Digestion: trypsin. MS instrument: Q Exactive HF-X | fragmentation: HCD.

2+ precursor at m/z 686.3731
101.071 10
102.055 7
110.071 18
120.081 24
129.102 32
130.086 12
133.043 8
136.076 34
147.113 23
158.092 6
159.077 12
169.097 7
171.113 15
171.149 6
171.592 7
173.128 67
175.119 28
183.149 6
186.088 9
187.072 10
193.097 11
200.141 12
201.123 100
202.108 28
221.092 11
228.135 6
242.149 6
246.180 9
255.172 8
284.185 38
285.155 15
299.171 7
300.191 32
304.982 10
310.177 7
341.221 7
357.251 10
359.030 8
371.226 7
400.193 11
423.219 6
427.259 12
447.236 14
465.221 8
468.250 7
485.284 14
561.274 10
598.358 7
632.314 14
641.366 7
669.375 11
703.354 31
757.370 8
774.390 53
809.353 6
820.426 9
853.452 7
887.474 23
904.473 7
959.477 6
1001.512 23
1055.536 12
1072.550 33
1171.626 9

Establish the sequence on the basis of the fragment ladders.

Precursor m/z 686.3731 at 2+ works out to 1370.732 Da neutral mass.

y-ion series, C-terminus onward, starting at 19.018 (water plus a proton):
y1 147.113: +128.095 = K
y2 310.177: +163.064 = Y
y3 447.236: +137.059 = H
y4 561.274: +114.038 = N
y5 632.314: +71.040 = A
y6 703.354: +71.040 = A
y7 774.390: +71.036 = A
y8 887.474: +113.084 = L/I
y9 1001.512: +114.038 = N
y10 1072.550: +71.038 = A
y11 1171.626: +99.076 = V
Going from the last y ion to the whole peptide (MH+): 200.11 = possibly L/I + S, or T + V (order not shown)

b ladder from the N-terminus, baseline proton = 1.007:
b2 201.123: +200.116 = possibly L/I + S, or T + V (order not shown)
b3 300.191: +99.068 = V
b4 371.226: +71.035 = A
b6 598.358: +227.132 = possibly A + R, or L/I + N, or Q + V (order not shown)

Reading, N- to C-terminus: (200.116 Da)VANLAAANHYK (unresolved stretches are given as masses). L stands for leucine or isoleucine, which have the same mass.

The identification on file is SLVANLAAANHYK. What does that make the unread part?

200.116 Da is SL, whose residues add up to 200.116.
Calculated mass 1370.731 Da; observed 1370.732 Da.

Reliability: 99%
Interpreted peaks: 147.11: y1 +K; 310.18: y2 +Y; 447.24: y3 +H; 561.27: y4 +N; 632.31: y5 +A; 703.35: y6 +A; 774.39: y7 +A; 887.47: y8 +L; 1001.51: y9 +N; 1072.55: y10 +A; 1171.63: y11 +V; 201.12: b2 +SL; 300.19: b3 +V; 371.23: b4 +A; 598.36: b6 +NL; 129.10: y1-H2O; 130.09: y1-NH3; 757.37: y7-NH3; 1055.54: y10-NH3; 468.25: b5-NH3; 173.13: a2; 158.09: AN-CO internal; 171.11: VA internal; 186.09: AN internal; 200.14: NL-CO internal; 228.14: NL internal; 285.16: VAN internal; 299.17: ANL internal; 110.07: imm H; 136.08: imm Y